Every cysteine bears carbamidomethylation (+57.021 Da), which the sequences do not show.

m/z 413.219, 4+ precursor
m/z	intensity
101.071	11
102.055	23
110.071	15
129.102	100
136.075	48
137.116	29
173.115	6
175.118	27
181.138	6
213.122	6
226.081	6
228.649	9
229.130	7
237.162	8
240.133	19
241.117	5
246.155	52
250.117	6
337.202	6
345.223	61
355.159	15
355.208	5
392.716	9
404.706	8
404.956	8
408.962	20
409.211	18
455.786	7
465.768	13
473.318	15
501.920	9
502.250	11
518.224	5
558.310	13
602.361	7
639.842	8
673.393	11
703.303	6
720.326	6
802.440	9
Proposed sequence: KENYGQKEAEKVAR
Probability: 99%
Modifications: none
Calculated monoisotopic mass: 1648.8533 Da
Share of listed intensity explained: 67%
Bond coverage: 10 of 13
Neutral mass: 1648.847 Da
Labelled peaks: y1 (175.118), y2 (246.155), y3 (345.223), y3^2 (173.115), y4 (473.318), y4^2 (237.162), y5 (602.361), y6 (673.393), y6^2 (337.202), y7 (802.440), y8^2 (465.768), y10^2 (558.310), y11^2 (639.842), b6 (720.326), y2-NH3 (229.130), y4-NH3^2 (228.649), y7-H2O^2 (392.716), b2-H2O (240.133), b2-NH3 (241.117), b3-NH3 (355.159), b4-NH3 (518.224), b6-NH3 (703.303), parent-NH3^4 (408.962), Imm-Q (101.071), Imm-E (102.055), Imm-Y (136.075), parent-NH3^4 M+1 (409.211)

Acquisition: The sample was sourced from Homo sapiens. Precursors were fragmented using HCD.